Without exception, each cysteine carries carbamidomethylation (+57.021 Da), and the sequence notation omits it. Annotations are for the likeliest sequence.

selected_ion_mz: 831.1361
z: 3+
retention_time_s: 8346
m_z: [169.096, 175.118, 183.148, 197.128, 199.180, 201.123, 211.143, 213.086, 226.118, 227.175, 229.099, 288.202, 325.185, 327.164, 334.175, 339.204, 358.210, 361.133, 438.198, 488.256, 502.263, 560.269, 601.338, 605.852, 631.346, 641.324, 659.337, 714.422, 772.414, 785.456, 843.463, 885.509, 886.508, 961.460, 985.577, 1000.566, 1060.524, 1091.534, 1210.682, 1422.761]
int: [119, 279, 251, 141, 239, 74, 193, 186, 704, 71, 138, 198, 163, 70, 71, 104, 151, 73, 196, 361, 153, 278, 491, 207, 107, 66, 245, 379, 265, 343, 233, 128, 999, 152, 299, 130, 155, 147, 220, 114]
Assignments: {"169.096": "internal-AP", "175.118": "y1", "183.148": "internal-IP-CO", "199.180": "a2", "201.123": "internal-VT", "211.143": "internal-IP", "213.086": "internal-PD", "226.118": "internal-PQ", "227.175": "b2", "325.185": "internal-PQV", "358.210": "internal-PIF", "438.198": "internal-PDPQ", "488.256": "y4", "560.269": "internal-PIFSD", "601.338": "y5", "605.852": "y11(2+)", "659.337": "internal-PIFSDV", "714.422": "y6", "785.456": "y7", "885.509": "b8", "886.508": "y8", "985.577": "y9", "1210.682": "y11", "1422.761": "y13"}
Best match: LIPIFSDVIAPDPQVTALINAQR - near certain
Chemical formula: C114H187N29O33
Error: +0.7 ppm
Matched intensity: 75%
Backbone bonds with an ion: 11 of 22
Precursor neutral mass: 2490.386 Da

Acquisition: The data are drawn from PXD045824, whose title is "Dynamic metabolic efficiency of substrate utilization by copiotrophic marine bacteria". The study covers Alteromonas macleodii and Ruegeria pomeroyi DSS-3. Recorded for this sample: strain: DSS-3; material: cells; medium: acetate. The peptides result from digestion with trypsin. The data come from Orbitrap Fusion.